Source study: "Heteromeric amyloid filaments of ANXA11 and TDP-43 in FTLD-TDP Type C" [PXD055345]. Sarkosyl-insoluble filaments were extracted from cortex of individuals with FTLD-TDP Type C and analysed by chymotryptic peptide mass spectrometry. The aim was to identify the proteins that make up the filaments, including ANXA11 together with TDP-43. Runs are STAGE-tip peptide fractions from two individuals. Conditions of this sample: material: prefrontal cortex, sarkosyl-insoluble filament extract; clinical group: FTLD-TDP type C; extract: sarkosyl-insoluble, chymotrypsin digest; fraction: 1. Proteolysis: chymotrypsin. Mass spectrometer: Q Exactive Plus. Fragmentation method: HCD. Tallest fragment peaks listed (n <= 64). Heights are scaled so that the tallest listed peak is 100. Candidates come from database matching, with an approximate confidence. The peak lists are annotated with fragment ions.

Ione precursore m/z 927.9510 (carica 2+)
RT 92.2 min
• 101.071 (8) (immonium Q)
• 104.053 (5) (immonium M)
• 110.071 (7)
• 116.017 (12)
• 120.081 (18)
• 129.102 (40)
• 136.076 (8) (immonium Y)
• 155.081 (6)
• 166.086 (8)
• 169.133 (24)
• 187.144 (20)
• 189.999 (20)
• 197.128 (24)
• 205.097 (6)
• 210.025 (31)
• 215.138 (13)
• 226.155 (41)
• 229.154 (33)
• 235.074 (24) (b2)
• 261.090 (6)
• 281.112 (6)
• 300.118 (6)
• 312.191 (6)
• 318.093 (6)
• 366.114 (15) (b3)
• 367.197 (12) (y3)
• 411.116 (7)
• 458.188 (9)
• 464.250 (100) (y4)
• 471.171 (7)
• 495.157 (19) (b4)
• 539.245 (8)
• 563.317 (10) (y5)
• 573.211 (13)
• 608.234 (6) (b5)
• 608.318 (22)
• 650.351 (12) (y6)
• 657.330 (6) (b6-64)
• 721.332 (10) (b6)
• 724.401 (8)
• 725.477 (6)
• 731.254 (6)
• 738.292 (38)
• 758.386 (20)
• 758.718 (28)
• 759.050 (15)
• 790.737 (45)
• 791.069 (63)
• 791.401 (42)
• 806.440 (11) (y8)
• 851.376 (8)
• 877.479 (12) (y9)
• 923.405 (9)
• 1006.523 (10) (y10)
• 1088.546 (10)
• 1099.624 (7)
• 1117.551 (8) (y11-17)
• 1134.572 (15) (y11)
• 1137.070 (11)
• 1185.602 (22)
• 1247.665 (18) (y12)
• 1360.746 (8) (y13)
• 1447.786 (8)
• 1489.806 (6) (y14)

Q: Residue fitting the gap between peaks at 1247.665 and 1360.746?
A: The separation is 113.081, consistent with leucine or isoleucine (L/I) at residue mass 113.084.

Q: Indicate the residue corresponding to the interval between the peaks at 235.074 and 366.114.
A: Difference 131.040, in line with methionine (M) (residue mass 131.040).

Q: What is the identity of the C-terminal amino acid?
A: Y = tyrosine.

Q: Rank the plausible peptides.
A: M[Oxidation]SMELLQEAGVSVPKGY (fairly confident) / MSM[Oxidation]ELLQEAGVSVPKGY (doubtful)

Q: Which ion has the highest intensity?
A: For m/z 464.250, the assignment is y4: the last 4 residues (PKGY), charge 1+.

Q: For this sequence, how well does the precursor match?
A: The theoretical m/z is 927.9524, which gives an error of -1.5 ppm.

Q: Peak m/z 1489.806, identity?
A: Peak m/z 1489.806 -> y14: the last 14 residues (ELLQEAGVSVPKGY), charge 1+.

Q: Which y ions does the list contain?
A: y3, y4, y5, y6, y8, y9, y10, y11, y12, y13 and y14.